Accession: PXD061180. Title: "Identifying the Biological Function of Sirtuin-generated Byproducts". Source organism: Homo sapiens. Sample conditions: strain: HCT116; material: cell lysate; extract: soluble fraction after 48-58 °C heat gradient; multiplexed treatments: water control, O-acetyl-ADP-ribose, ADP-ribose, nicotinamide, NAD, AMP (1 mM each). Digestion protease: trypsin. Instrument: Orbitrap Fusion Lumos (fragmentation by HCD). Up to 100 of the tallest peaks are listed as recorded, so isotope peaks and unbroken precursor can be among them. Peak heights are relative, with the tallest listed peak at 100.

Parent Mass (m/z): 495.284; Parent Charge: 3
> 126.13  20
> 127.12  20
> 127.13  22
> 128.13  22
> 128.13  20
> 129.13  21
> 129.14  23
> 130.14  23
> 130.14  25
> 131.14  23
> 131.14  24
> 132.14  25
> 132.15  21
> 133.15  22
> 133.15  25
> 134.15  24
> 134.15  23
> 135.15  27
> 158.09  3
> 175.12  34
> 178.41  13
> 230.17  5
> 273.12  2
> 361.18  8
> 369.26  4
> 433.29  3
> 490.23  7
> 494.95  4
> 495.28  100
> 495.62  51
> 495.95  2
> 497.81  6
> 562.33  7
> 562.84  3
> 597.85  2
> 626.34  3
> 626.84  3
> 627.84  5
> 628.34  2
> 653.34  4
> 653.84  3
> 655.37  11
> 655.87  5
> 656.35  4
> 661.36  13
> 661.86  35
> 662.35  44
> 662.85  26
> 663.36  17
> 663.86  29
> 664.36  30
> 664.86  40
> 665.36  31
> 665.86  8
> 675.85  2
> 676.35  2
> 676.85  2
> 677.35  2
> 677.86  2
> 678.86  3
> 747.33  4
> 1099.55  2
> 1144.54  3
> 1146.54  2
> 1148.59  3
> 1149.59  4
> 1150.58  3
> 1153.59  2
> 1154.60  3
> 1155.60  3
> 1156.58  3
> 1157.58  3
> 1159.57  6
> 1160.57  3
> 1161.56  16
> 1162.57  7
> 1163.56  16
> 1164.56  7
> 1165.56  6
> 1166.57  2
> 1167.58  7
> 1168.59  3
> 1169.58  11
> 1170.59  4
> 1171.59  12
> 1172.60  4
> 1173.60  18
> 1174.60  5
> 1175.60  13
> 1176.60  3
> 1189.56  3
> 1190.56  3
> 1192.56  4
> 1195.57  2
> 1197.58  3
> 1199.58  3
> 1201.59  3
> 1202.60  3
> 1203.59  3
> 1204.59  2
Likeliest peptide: [TMTpro]-K[TMTpro]QEEADR
Confidence: 99%
Modifications: a TMTpro tag on the N-terminus and a TMTpro tag on K1
Chemical formula: C50[13C]14H108N14[15N]4O21
Monoisotopic mass: 1482.8288 Da
Explained intensity: 55%
Bonds covered: 6 of 6
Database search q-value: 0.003
From protein: Caldesmon (CALD1, Q05682)
Protein positions: 587-593
Neutral mass: 1482.830 Da
Order not shown by the fragments: none
Peak labels:
reporter ion: 126.13
reporter ion: 127.12
reporter ion: 127.13
reporter ion: 128.13
reporter ion: 128.13
reporter ion: 129.13
reporter ion: 129.14
reporter ion: 130.14
reporter ion: 130.14
reporter ion: 131.14
reporter ion: 131.14
reporter ion: 132.14
reporter ion: 132.15
reporter ion: 133.15
reporter ion: 133.15
reporter ion: 134.15
reporter ion: 134.15
reporter ion: 135.15
y1-17: 158.09
y1: 175.12
y2-17: 273.12
y3: 361.18
b1^2+: 369.26
b2^2+: 433.29
y4: 490.23
precursor^3+: 495.28
precursor^3+ iso1: 495.62
precursor^3+ iso2: 495.95
b3^2+: 497.81
b4^2+: 562.33
b4^2+ iso1: 562.84
b5^2+: 597.85
b6^2+: 655.37
b6^2+ iso1: 655.87
y6: 747.33